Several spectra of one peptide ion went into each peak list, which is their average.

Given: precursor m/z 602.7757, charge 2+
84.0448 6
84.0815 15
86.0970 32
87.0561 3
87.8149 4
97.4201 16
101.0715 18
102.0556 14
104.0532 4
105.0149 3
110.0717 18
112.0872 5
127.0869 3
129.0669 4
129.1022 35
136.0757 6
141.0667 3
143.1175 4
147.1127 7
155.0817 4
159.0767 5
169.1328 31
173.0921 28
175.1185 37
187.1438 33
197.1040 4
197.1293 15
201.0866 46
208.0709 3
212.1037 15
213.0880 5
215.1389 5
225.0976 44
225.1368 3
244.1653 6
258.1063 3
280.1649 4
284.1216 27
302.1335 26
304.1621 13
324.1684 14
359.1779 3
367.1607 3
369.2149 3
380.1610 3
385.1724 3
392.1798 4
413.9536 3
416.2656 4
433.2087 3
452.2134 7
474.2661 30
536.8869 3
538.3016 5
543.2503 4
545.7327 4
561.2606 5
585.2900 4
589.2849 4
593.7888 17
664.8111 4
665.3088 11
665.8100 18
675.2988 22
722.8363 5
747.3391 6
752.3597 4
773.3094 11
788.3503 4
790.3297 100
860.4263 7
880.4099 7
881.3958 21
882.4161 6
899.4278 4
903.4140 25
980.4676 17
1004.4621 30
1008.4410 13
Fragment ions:
175.1185: y1
304.1621: y2
561.2606: y4
675.2988: y5
790.3297: y6
903.4140: y7
452.2134: y7^2
1004.4621: y8
201.0866: b2
302.1335: b3
543.2503: y4-H2O
773.3094: y6-NH3
284.1216: b3-H2O
173.0921: a2
187.1438: int TL-CO
197.1293: int TL-H2O
215.1389: int TL
258.1063: int QE
84.0448: immonium E-H2O
86.0970: immonium L/I
87.0561: immonium N
101.0715: immonium Q
102.0556: immonium E
112.0872: immonium R-NH3
Best candidate: AETLDNQEER
Reliability: almost certain, 99%
Modified residues: none
Elemental formula: C47H77N15O22
Share of listed intensity explained: 51%
Protein match: Chain length determinant protein (wzzB, P76372)
Residues: 107-116
Taxon: Escherichia coli
Stretches of unproven order: A1-E2, Q7-E8

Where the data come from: The biological source of the sample is Escherichia coli. Fragmented by HCD.